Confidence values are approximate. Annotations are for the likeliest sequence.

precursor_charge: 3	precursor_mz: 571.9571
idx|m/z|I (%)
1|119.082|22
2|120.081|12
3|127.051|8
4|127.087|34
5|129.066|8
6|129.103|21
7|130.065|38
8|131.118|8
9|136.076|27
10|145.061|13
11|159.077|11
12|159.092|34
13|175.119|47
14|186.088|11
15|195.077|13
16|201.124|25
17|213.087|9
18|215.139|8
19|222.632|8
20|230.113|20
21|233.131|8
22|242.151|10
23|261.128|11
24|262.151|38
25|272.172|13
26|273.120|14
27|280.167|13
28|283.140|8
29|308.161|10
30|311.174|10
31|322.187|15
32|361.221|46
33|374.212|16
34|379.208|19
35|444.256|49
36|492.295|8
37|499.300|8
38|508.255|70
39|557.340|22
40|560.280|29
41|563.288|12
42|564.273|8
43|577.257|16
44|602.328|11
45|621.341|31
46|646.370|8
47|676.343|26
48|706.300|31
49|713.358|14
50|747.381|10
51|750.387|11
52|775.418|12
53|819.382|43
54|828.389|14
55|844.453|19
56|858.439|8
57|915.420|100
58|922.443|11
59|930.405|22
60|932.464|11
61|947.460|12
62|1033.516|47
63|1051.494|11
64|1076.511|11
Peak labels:
ion	m/z
y4	508.255
y4-CH4SO	444.256
y1	175.119
y3	361.221
y2	262.151
y5	621.341
y5-CH4SO	557.340
b3	379.208
b6-NH3	775.418
b8-NH3	947.460
b9-NH3	1076.511
y8	922.443
y6	750.387
b2	242.151
y5++	311.174
y8-CH4SO	858.439
b5-NH3	646.370
b4	492.295
Best hit: LQHLK[+43.0058]EGDELM[+15.9949]VSR
Chance of being right: 0.90
Could also be: none in contention
Calculated mass: 1712.8516 Da
Precursor mass error: -1.2 ppm
Bonds covered: 10 of 13
Source protein: Ferredoxin--NADP reductase (fpr, Q9HYK7)

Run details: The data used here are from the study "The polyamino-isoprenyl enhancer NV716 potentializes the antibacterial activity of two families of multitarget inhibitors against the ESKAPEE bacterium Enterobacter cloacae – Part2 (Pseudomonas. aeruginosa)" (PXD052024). Species: Pseudomonas aeruginosa BWHPSA046. The sample: strain: PAO1; material: total cell lysate; extract: streptavidin enrichment of desthiobiotin-clicked proteins. Protease for the digest: trypsin. MS instrument: Q Exactive Plus. The software merged each recognised isotope cluster into one peak at charge 1.